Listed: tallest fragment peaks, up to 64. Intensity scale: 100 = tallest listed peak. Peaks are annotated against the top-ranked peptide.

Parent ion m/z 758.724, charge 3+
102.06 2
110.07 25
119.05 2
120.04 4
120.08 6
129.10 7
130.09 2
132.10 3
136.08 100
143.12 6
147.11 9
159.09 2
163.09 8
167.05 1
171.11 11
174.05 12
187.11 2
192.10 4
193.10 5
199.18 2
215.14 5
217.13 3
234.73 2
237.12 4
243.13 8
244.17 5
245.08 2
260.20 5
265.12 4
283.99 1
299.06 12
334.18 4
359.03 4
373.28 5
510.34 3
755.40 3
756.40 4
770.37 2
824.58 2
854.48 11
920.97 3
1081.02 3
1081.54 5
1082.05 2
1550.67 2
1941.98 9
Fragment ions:
136.08	immonium Y
110.07	immonium H
171.11	b2
147.11	y1
129.10	y1-H2O
143.12	a2
373.28	y3
260.20	y2
215.14	int. LT
237.12	int. YT-CO
265.12	int. YT
334.18	b3
1081.02	y17++
510.34	y4
245.08	int. DE
159.09	immonium W
102.06	immonium E
1550.67	b12
130.09	y1-NH3
Leading candidate: LGYTDVDEWREWLTHILK
ID confidence: 90%
Also possible: none
Cleavages seen: 8 of 17
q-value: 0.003
Protein's organism: Bacillus subtilis
Neutral mass: 2273.150 Da
Residues whose order the peaks leave open: T4-W12, L13-T14

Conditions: Sample: Bacillus subtilis subsp. subtilis str. 168. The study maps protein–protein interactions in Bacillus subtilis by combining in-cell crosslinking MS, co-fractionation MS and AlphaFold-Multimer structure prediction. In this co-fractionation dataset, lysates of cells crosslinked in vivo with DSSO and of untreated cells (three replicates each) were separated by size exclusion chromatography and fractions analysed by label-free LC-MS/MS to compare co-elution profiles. Sample conditions: strain: 168. Protein digestion was performed with trypsin. The spectra were recorded on Q Exactive.